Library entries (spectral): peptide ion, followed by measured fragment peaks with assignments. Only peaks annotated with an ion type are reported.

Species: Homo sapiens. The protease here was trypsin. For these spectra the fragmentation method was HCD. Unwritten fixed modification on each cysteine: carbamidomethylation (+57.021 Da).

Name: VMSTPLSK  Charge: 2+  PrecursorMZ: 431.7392
129.102 (rel. 12) <y1-18>
130.086 (rel. 2) <y1-17>
147.113 (rel. 4) <y1>
183.113 (rel. 1) <int(LS-18)>
183.149 (rel. 4) <int(PL-28)>
201.124 (rel. 2) <int(LS)>
203.121 (rel. 79) <a2>
211.144 (rel. 3) <int(PL)>
216.134 (rel. 7) <y2-18>
231.116 (rel. 11) <b2>
234.145 (rel. 20) <y2>
298.176 (rel. 8) <int(PLS)>
399.224 (rel. 3) <int(STPL)>
426.269 (rel. 3) <y4-18>
444.282 (rel. 61) <y4>
527.320 (rel. 2) <y5-18>
545.335 (rel. 11) <y5>
614.351 (rel. 7) <y6-18>
632.361 (rel. 100) <y6>
745.388 (rel. 8) <y7-18>
763.403 (rel. 39) <y7>
Match confidence: very high, 99%

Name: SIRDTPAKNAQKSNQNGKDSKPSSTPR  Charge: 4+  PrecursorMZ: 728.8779
173.129 (rel. 2) <a2>
186.124 (rel. 2) <int(GK)>
216.134 (rel. 4) <int(KS)>
272.172 (rel. 2) <y2>
322.672 (rel. 10) <y6^2>
386.719 (rel. 4) <y7^2>
430.236 (rel. 17) <y8^2>
435.246 (rel. 2) <b8^2>
472.251 (rel. 6) <b4>
483.261 (rel. 5) <b9-18^2>
483.756 (rel. 2) <b9-17^2>
487.750 (rel. 8) <y9^2>
492.268 (rel. 5) <b9^2>
527.786 (rel. 7) <b10^2>
547.284 (rel. 3) <y5>
551.798 (rel. 2) <y10^2>
573.301 (rel. 3) <b5>
580.307 (rel. 20) <y11^2>
583.303 (rel. 4) <b11-17^2>
591.815 (rel. 5) <b11^2>
644.337 (rel. 94) <y6>
647.009 (rel. 7) <b18^3>
647.342 (rel. 12) <b18^3+i>
655.864 (rel. 17) <b12^2>
682.008 (rel. 5) <y19^3>
682.341 (rel. 8) <y19^3+i>
685.352 (rel. 7) <b19^3>
685.683 (rel. 15) <b19^3+i>
699.382 (rel. 4) <b13^2>
714.360 (rel. 6) <b20^3>
724.377 (rel. 12) <prec-18^4>
724.625 (rel. 58) <prec-17^4>
724.874 (rel. 100) <prec-17^4+i>
725.123 (rel. 87) <prec-17^4+2i>
741.390 (rel. 13) <b7>
756.402 (rel. 4) <b14^2>
757.060 (rel. 30) <b21^3>
757.391 (rel. 78) <b21^3+i>
772.430 (rel. 3) <y7>
801.894 (rel. 9) <y15^2>
820.429 (rel. 3) <b15^2>
859.465 (rel. 14) <y8>
865.942 (rel. 4) <y16^2>
869.491 (rel. 10) <b8>
877.449 (rel. 2) <b16^2>
921.459 (rel. 2) <y17-17^2>
929.974 (rel. 4) <y17^2>
965.495 (rel. 2) <y18^2>
974.490 (rel. 10) <y9>
983.527 (rel. 3) <b9>
1019.014 (rel. 2) <b19-17^2>
1019.509 (rel. 3) <b19-17^2+i>
1022.511 (rel. 3) <y19^2>
1023.008 (rel. 6) <y19^2+i>
1027.520 (rel. 3) <b19^2>
1159.603 (rel. 3) <y11>
Match confidence: very high, 99%

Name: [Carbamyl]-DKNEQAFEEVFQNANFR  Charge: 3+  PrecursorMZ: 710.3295
101.071 (rel. 3) <Imm-Q>
102.055 (rel. 20) <Imm-E>
120.081 (rel. 100) <Imm-F>
131.046 (rel. 2) <a1>
175.119 (rel. 13) <y1>
191.118 (rel. 3) <int(AF-28)>
219.112 (rel. 4) <int(AF)>
219.149 (rel. 4) <int(VF-28)>
241.082 (rel. 7) <int(EE-18)>
247.144 (rel. 2) <int(VF)>
249.123 (rel. 3) <int(FE-28)>
259.093 (rel. 16) <int(EE)>
259.108 (rel. 2) <int(FE-18)>
262.119 (rel. 5) <int(NF)>
276.134 (rel. 16) <int(FQ)>
277.119 (rel. 14) <int(FE)>
322.187 (rel. 9) <y2>
348.156 (rel. 3) <int(AFE)>
375.203 (rel. 5) <int(VFQ)>
401.178 (rel. 2) <b3>
406.161 (rel. 8) <int(FEE)>
419.205 (rel. 3) <y3-17>
436.231 (rel. 13) <y3>
443.190 (rel. 2) <int(NEQA)>
447.197 (rel. 2) <int(NANF)>
476.215 (rel. 2) <int(EQAF)>
477.197 (rel. 3) <int(AFEE)>
500.247 (rel. 3) <int(KNEQ)>
507.268 (rel. 27) <y4>
530.220 (rel. 7) <b4>
604.283 (rel. 5) <y5-17>
621.311 (rel. 59) <y5>
641.252 (rel. 6) <b5-17>
658.279 (rel. 11) <b5>
701.325 (rel. 3) <a6>
712.290 (rel. 8) <b6-17>
729.317 (rel. 20) <b6>
732.342 (rel. 20) <y6-17>
749.370 (rel. 62) <y6>
859.358 (rel. 5) <b7-17>
876.386 (rel. 10) <b7>
879.412 (rel. 13) <y7-17>
895.396 (rel. 2) <b15-18^2>
896.439 (rel. 94) <y7>
978.476 (rel. 3) <y8-17>
988.405 (rel. 3) <b8-17>
995.506 (rel. 17) <y8>
1005.428 (rel. 10) <b8>
1107.520 (rel. 3) <y9-17>
1116.461 (rel. 2) <b9-18>
1117.450 (rel. 5) <b9-17>
1124.549 (rel. 12) <y9>
1134.468 (rel. 17) <b9>
1215.534 (rel. 2) <b10-18>
1233.547 (rel. 4) <b10>
1253.582 (rel. 3) <y10>
Match confidence: very high, 99%

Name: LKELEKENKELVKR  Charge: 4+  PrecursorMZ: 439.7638
102.055 (rel. 17) <Imm-E>
112.087 (rel. 5) <Imm-R-17>
175.119 (rel. 41) <y1>
201.645 (rel. 4) <y3^2>
215.139 (rel. 25) <int(EL-28)>
225.123 (rel. 7) <int(EL-18)>
225.160 (rel. 7) <b2-17>
240.134 (rel. 21) <int(KE-18)>
242.186 (rel. 15) <b2>
243.134 (rel. 7) <int(EL)>
258.144 (rel. 5) <int(KE)>
258.187 (rel. 17) <y4^2>
303.214 (rel. 24) <y2>
313.703 (rel. 13) <y5-18^2>
322.708 (rel. 9) <y5^2>
353.218 (rel. 4) <b3-18>
371.228 (rel. 12) <b3>
381.900 (rel. 9) <y9^3>
386.756 (rel. 7) <y6^2>
402.283 (rel. 34) <y3>
411.493 (rel. 12) <y13^4>
411.744 (rel. 9) <y13^4+i>
435.263 (rel. 15) <prec-18^4>
435.511 (rel. 23) <prec-17^4>
443.777 (rel. 17) <y7^2>
462.609 (rel. 17) <y11^3>
499.293 (rel. 16) <y8-18^2>
505.623 (rel. 52) <y12^3>
508.299 (rel. 17) <y8^2>
515.367 (rel. 42) <y4>
548.322 (rel. 100) <y13^3>
572.347 (rel. 24) <y9^2>
621.340 (rel. 4) <b10^2>
621.845 (rel. 4) <b10^2+i>
627.865 (rel. 7) <y10-18^2>
628.365 (rel. 7) <y10-18^2+i>
636.868 (rel. 21) <y10^2>
644.409 (rel. 26) <y5>
693.410 (rel. 17) <y11^2>
748.926 (rel. 5) <y12-18^2>
749.426 (rel. 6) <y12-18^2+i>
757.932 (rel. 20) <y12^2>
Match confidence: very high, 99%